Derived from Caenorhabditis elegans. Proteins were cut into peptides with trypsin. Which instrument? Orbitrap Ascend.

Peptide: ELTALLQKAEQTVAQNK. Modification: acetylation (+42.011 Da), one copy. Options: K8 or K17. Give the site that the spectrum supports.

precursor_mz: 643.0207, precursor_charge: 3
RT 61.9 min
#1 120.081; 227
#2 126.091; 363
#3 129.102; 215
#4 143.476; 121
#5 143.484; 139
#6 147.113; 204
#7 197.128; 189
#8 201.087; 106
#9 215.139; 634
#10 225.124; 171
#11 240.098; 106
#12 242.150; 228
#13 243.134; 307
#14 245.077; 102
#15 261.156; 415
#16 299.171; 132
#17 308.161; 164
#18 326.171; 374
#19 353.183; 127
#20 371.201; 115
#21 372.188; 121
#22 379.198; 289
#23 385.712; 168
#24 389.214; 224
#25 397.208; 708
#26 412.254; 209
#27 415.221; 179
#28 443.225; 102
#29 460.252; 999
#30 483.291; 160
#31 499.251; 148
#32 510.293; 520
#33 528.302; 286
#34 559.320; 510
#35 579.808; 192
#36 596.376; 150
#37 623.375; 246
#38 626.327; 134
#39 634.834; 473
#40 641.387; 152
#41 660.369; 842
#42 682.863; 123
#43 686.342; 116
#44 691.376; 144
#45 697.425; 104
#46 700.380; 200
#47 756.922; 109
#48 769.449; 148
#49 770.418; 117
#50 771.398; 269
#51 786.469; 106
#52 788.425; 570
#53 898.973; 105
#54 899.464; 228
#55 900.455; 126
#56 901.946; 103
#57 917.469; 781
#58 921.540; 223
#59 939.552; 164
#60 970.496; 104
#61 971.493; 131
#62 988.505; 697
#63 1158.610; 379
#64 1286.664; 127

Supporting ion data: y4 at 460.252, y6 at 660.369 and y8 at 917.469. Fit: K8, not K17. K8 bears the modification, and the peptide is ELTALLQK(+42.01)AEQTVAQNK.

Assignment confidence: 90%
Identified fragments: {"y4": 460.252, "y6": 660.369, "y8": 917.469, "b4-H2O": 397.208, "y9": 988.505, "a2": 215.139, "y7": 788.425, "b5-H2O": 510.293, "y5": 559.320, "y11-H2O^2": 634.834, "y2": 261.156, "y10": 1158.610, "b3-H2O": 326.171, "imm K(ac)-NH3": 126.091, "b2": 243.134, "b5": 528.302, "y7-NH3": 771.398, "b6-H2O": 623.375, "int LQ": 242.150, "y8-H2O": 899.464, "y3": 389.214, "b8-H2O": 921.540, "y1-H2O": 129.102, "int LQK(+42.01)": 412.254, "y1": 147.113, "y12^2": 700.380, "y10^2": 579.808, "b4": 415.221, "b2-H2O": 225.124, "y7-H2O^2": 385.712, "b8": 939.552, "int LQK(+42.01)A": 483.291, "b6": 641.387, "b7": 769.449, "int QK(+42.01)AE": 499.251, "y12-H2O^2": 691.376, "int QK(+42.01)": 299.171, "y11": 1286.664, "y3-NH3": 372.188, "y7-H2O": 770.418, "y3-H2O": 371.201, "y13^2": 756.922, "int AE": 201.087, "y9-H2O": 970.496, "y4-NH3": 443.225}